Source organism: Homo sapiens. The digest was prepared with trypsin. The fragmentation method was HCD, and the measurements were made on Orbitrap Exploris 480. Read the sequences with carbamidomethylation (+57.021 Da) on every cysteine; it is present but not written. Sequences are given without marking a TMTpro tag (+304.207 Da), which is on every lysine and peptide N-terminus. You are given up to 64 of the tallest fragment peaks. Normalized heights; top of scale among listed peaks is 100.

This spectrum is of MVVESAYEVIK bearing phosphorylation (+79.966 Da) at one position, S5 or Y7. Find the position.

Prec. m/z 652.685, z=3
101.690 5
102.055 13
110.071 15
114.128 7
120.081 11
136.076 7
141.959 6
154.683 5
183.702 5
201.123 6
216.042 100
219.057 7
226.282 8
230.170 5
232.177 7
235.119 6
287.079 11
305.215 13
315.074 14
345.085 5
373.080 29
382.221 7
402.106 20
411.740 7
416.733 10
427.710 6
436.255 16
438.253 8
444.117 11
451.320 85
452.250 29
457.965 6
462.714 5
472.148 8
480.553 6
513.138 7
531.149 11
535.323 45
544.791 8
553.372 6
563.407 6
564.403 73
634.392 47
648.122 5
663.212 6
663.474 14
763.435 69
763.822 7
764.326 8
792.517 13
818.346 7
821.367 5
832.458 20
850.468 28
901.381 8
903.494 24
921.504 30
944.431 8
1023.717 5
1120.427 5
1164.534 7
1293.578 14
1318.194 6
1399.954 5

Modification at Y7 explains b5 at 850.468 and b6 at 921.504; modification at S5 does not. Site = Y7; peptide = MVVESAY[+79.9663]EVIK.

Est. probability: 0.99
Marked peaks:
* 102.055 = immonium E
* 136.076 = immonium Y
* 216.042 = immonium Y(ph)
* 287.079 = internal AY[+79.9663]-CO
* 305.215 = intact tag
* 315.074 = internal AY[+79.9663]
* 345.085 = internal Y[+79.9663]E-CO
* 373.080 = internal Y[+79.9663]E
* 402.106 = internal SAY[+79.9663]
* 436.255 = b1
* 444.117 = internal AY[+79.9663]E
* 451.320 = y1
* 472.148 = internal Y[+79.9663]EV
* 531.149 = internal ESAY[+79.9663]
* 535.323 = b2
* 544.791 = y6-H2O²⁺
* 564.403 = y2
* 634.392 = b3
* 663.474 = y3
* 763.435 = b4
* 792.517 = y4
* 832.458 = b5-H2O
* 850.468 = b5
* 903.494 = b6-H2O
* 921.504 = b6
* 1164.534 = b7
* 1293.578 = b8